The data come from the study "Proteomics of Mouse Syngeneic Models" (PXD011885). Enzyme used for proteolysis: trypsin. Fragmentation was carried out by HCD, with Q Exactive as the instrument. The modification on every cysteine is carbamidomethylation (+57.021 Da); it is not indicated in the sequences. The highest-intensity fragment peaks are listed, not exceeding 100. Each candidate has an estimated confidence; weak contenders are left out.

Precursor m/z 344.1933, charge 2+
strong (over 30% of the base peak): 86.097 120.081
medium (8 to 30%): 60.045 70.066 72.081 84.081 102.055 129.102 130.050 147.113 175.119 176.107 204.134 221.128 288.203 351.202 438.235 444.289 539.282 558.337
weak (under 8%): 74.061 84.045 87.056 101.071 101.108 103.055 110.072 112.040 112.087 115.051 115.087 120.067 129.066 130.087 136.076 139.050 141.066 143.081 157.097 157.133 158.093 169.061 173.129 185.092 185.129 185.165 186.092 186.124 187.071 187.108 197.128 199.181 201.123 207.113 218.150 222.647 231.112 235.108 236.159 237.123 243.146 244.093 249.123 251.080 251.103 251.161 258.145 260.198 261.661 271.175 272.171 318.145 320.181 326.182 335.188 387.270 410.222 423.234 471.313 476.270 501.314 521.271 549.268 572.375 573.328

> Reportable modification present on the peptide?
Modified: yes (acetylation on the N-terminus).

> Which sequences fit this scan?
1. [Acetyl]-SGGGVIR - 0.99

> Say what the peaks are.
175.119 y1, 288.203 y2, 387.270 y3, 444.289 y4, 222.647 y4++, 501.314 y5, 251.161 y5++, 558.337 y6, 130.050 b1, 187.071 b2, 244.093 b3, 158.093 y1-NH3, 271.175 y2-NH3, 169.061 b2-H2O, 102.055 a1, 335.188 parent-H2O++, 60.045 S immonium, 72.081 V immonium, 86.097 L/I immonium, 112.087 R-NH3 immonium

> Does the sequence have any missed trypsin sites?
No.

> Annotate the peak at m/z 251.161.
m/z 251.161 is assigned as y5++, that is, the last 5 residues (GGVIR), charge 2+.

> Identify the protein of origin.
Serine/arginine-rich splicing factor 1 (Srsf1, Q6PDM2), residues 2 to 8.